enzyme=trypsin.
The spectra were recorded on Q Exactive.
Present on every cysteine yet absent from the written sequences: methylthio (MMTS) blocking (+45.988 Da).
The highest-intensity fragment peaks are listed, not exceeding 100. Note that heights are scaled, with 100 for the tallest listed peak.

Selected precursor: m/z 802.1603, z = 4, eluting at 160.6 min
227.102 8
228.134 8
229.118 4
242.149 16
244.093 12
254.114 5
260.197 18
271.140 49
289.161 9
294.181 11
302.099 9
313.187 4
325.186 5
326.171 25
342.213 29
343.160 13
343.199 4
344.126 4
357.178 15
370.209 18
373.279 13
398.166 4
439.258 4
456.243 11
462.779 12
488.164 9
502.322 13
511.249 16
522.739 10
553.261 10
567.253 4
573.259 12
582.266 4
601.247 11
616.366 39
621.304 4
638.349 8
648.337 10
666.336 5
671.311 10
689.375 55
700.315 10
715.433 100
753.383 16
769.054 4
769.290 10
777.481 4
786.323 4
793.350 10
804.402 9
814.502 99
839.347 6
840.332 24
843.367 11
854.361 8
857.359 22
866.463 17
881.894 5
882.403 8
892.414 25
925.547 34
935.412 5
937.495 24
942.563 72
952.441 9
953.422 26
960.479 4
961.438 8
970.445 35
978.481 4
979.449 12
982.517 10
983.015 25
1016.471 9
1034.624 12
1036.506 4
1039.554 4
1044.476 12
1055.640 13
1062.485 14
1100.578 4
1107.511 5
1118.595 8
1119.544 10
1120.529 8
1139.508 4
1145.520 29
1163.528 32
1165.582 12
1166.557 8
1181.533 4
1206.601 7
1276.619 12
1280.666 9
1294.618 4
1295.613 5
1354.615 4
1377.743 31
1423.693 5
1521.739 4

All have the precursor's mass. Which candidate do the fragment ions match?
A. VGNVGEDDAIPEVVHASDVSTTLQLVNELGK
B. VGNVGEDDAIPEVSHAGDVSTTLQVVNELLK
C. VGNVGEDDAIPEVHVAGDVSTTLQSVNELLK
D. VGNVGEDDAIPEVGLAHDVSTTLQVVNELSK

Candidate B. b and y ions matched: 9 for A, 16 for B, 13 for C and 9 for D.

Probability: 0.99
Identified fragments: 227.10 (int(PE)); 228.13 (int(QV)); 229.12 (int(EV)); 242.15 (int(LQ)); 244.09 (int(NE)); 254.11 (b_3-NH3); 260.20 (y_2); 271.14 (b_3); 302.10 (int(GED)); 313.19 (int(VVN)); 325.19 (int(TLQ-H2O)); 326.17 (int(PEV)); 342.21 (a_4); 343.16 (int(VNE)); 343.20 (int(TLQ)); 357.18 (int(NEL)); 370.21 (b_4); 373.28 (y_3); 456.24 (int(VNEL)); 462.78 (y_8-H2O++); 502.32 (y_4); 616.37 (y_5); 715.43 (y_6); 769.29 (b_8-NH3); 786.32 (b_8); 814.50 (y_7); 839.35 (b_9-H2O); 840.33 (b_9-NH3); 857.36 (b_9); 881.89 (b_18++); 882.40 (b_18++ isotope); 925.55 (y_8-NH3); 942.56 (y_8); 952.44 (b_10-H2O); 953.42 (b_10-NH3); 970.45 (b_10); 1016.47 (b_21-H2O++); 1055.64 (y_9); 1118.60 (y_21++); 1295.61 (b_13); 1521.74 (b_30-NH3++)